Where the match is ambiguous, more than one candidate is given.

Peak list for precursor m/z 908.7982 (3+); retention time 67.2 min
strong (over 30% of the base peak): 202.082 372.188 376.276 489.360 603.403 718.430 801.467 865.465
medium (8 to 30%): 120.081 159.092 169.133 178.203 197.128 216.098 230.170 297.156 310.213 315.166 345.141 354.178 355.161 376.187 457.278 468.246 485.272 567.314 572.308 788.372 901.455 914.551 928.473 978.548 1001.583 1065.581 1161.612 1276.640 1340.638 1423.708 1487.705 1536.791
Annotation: imm F (120.081); int(PV-CO) (169.133); int(PV) (197.128); b2 (202.082); int(SQ) (216.098); intact tag (230.170); b3-H2O (297.156); int(PVL) (310.213); b3 (315.166); int(SQE) (345.141); b4-H2O (354.178); b4-NH3 (355.161); b4 (372.188); int(LFD) (376.187); y1 (376.276); a5 (457.278); b5-NH3 (468.246); b5 (485.272); y2 (489.360); b6-NH3 (567.314); int(PVLFD) (572.308); y3 (603.403); y4 (718.430); y5-CH4SO (801.467); y5 (865.465); y6-CH4SO (914.551); b9 (928.473); y6 (978.548); y7-CH4SO (1001.583); y7 (1065.581); y8-CH4SO (1161.612); y9-CH4SO (1276.640); y9 (1340.638); y10-CH4SO (1423.708); y10 (1487.705); y11-CH4SO (1536.791)
Match: SNIGIVSQEPVLFDC(cam)SIM(ox)DNIK(tmt)
Posterior probability: 99%
Mods: carbamidomethylation on C15, oxidation on M18 and a TMT 6/10/11-plex tag on K22 | Theoretical neutral mass: 2723.3713 Da | Error: +0.5 ppm | Share of listed intensity explained: 93% | Taxon: Mus musculus | Observed mass: 2723.373 Da | Residues whose order the peaks leave open: S1-N2, V6-E9, P10-L12, D14-C15

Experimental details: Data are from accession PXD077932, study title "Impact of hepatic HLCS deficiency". Sample from Mus musculus. Experimental condition: run type: fraction series; material: liver; genotype: Hlcs floxed; time: 24 h fasted; tmt mix: eGFP-injected control and iCre-injected Hlcs liver knockout; fraction: 16. The protease here was trypsin. The instrument in this experiment was Orbitrap Fusion Lumos; ions were fragmented by HCD.